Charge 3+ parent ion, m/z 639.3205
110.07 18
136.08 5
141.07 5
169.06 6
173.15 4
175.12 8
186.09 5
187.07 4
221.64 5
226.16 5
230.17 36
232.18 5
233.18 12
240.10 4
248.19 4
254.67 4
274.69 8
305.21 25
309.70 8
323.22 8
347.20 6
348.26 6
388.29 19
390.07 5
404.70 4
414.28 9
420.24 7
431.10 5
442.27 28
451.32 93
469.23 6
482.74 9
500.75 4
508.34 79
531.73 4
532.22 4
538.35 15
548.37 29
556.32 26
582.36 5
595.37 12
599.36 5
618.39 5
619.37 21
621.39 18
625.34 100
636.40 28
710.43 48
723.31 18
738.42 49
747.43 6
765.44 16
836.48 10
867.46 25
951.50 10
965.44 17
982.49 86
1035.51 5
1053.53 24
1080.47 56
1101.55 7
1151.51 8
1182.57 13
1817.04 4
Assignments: [(451.32, "y1"), (226.16, "y1^2+"), (508.34, "y2"), (254.67, "y2^2+"), (636.40, "y3"), (765.44, "y4"), (836.48, "y5"), (951.50, "y6"), (442.27, "b1"), (221.64, "b1^2+"), (556.32, "b2"), (723.31, "b3"), (965.44, "b5"), (1080.47, "b6"), (1151.51, "b7"), (618.39, "y3-H2O"), (619.37, "y3-NH3"), (747.43, "y4-H2O"), (625.34, "b3-H3PO4"), (738.42, "b4-H3PO4"), (867.46, "b5-H3PO4"), (982.49, "b6-H3PO4"), (531.73, "b6-H2O^2+"), (532.22, "b6-NH3^2+"), (1053.53, "b7-H3PO4"), (1182.57, "b8-H3PO4"), (414.28, "a1"), (186.09, "int(QG)"), (187.07, "int(DA)"), (110.07, "H immonium"), (305.21, "whole tag")]
Candidate: (tmtpro)-HNS(ph)LEDAEQGK(tmtpro) (prob. 0.99)
Modifications: a TMTpro tag on the N-terminus, phosphorylation on S3 and a TMTpro tag on K11 | Elemental formula: C65[13C]14H129N18[15N]4O30P | Protein match: Potassium channel tetramerization domain containing 4 (Kctd4, D3ZXL9) | Location: 18-28 | Precursor neutral mass: 1914.940 Da | Order not fixed by the main ion series: L4-E5

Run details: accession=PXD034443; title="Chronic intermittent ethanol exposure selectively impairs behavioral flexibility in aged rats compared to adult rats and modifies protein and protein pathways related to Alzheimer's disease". Taxonomy: Rattus norvegicus. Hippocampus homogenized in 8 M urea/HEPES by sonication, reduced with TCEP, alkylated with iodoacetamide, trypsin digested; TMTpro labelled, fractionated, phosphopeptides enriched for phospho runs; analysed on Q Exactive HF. Recorded for this sample: material: hippocampus; time: aged (70 weeks old at start); extract: phosphopeptide enrichment; tmt mix: ethanol gavage and water gavage rats; fraction: 4. Digest: trypsin. Which instrument? Q Exactive HF.